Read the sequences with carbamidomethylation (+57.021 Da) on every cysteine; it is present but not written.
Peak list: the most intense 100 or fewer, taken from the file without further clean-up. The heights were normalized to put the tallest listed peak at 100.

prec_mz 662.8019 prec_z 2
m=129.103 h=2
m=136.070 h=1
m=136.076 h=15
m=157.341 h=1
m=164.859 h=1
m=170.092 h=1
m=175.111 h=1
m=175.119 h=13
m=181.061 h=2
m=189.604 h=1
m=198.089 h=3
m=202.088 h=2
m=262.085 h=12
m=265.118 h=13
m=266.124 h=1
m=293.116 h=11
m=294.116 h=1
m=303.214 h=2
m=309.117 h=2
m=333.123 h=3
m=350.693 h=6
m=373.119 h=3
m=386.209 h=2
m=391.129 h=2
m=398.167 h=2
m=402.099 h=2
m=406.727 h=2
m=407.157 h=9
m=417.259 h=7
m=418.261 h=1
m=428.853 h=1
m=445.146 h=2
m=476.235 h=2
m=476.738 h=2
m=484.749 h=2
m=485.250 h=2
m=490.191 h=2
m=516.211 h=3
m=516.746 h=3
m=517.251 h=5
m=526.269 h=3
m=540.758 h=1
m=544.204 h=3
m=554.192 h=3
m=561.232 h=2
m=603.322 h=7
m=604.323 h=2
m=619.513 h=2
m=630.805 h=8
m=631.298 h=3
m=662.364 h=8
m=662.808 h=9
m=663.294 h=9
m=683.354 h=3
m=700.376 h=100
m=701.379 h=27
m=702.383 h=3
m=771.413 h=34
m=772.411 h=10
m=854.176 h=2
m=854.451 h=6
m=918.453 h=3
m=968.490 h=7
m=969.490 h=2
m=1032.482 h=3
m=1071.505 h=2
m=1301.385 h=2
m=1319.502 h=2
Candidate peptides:
#1 YENM[Oxidation]APGENKR (near certain)
PTMs: oxidation on M4; Formula: C54H85N17O20S; Monoisotopic mass: 1323.5877 Da; Precursor error: +1.1 ppm; Bond coverage: 8 of 10; Protein: 26S proteasome non-ATPase regulatory subunit 2 (PSMD2, Q13200); Location: 110-120; Organism: Homo sapiens; Precursor neutral mass: 1323.589 Da; Order not shown by the fragments: Y1-E2, G7-E8
Fragment matches: y1 = 175.12; y2 = 303.21; y3 = 417.26; y5 = 603.32; y6 = 700.38; y6++ = 350.69; y7 = 771.41; y7++ = 386.21; y8 = 918.45; y9 = 1032.48; y9++ = 516.75; b2 = 293.12; b3 = 407.16; b4 = 554.19; y6-NH3 = 683.35; y8-CH4SO = 854.45; y9-CH4SO = 968.49; y9-CH4SO++ = 484.75; b4-CH4SO = 490.19; b5-CH4SO = 561.23; a2 = 265.12; parent-CH4SO++ = 630.81; int NM[Oxidation] = 262.09; int NM[Oxidation]A = 333.12; int ENM[Oxidation]-H2O = 373.12; int ENM[Oxidation] = 391.13; int PGEN = 398.17; Imm-Y = 136.08; a2 M+1 = 266.12; b2 M+1 = 294.12; y3 M+1 = 418.26; y9-CH4SO++ M+1 = 485.25; y5 M+1 = 604.32; y6 M+1 = 701.38; y6 M+2 = 702.38; y7 M+1 = 772.41; y9-CH4SO M+1 = 969.49

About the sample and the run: Material from Homo sapiens was analysed. Acquired with HCD fragmentation.